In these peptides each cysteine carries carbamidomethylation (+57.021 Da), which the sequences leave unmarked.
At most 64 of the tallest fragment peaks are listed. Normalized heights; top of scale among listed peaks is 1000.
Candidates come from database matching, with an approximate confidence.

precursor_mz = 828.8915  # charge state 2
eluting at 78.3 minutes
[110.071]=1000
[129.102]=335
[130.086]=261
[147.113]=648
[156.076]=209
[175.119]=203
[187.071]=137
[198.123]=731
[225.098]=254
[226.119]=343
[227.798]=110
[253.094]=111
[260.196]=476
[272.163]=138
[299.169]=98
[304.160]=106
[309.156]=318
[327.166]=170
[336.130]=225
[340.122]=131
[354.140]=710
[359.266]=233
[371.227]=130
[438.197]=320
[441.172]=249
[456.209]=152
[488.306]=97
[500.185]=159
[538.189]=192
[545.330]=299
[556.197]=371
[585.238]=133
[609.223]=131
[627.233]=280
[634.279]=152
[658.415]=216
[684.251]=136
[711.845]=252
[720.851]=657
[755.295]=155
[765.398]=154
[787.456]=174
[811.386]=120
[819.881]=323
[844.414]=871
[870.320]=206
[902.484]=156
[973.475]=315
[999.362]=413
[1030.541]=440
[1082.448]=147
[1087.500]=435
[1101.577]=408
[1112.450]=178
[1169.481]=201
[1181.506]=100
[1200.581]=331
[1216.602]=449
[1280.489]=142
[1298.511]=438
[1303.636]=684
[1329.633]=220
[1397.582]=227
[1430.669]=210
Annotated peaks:
110.071  imm. H
129.102  y1-H2O
130.086  y1-NH3
147.113  y1
187.071  int. DA
225.098  int. HS
253.094  int. DH
260.196  y2
336.130  b3-H2O
340.122  int. DHS
354.140  b3
359.266  y3
441.172  b4
488.306  y4
500.185  b10++
538.189  b5-H2O
545.330  y5
556.197  b5
585.238  b12++
609.223  b6-H2O
627.233  b6
658.415  y6
684.251  b7
711.845  y14-H2O++
720.851  y14++
755.295  b8
787.456  y7
819.881  p-H2O++
870.320  b9
902.484  y8
999.362  b10
1030.541  y10
1101.577  y11
1112.450  b11
1216.602  y12
1280.489  b13-H2O
1298.511  b13
1303.636  y13
1397.582  b14
Proposed peptide: TDHSDAGADELGEVIK (near certain)
Mods: none
Molecular formula: C68H109N19O29
Calculated monoisotopic mass: 1655.7639 Da
Bond coverage: 14 of 15
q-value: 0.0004
Protein's organism: Mus musculus
Measured neutral mass: 1655.768 Da
Termini: one end was not made by the enzyme

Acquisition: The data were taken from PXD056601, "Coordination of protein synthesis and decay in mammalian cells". The specimen is from Mus musculus. FASP digestion (TCEP reduction, iodoacetamide alkylation, trypsin/LysC), C18 StageTip desalting; nanoLC on 50 cm C18 column, 150 min gradient, Orbitrap Exploris 480, data-dependent HCD acquisition, label-free quantification. Digest: trypsin. Setup: Orbitrap Exploris 480, HCD.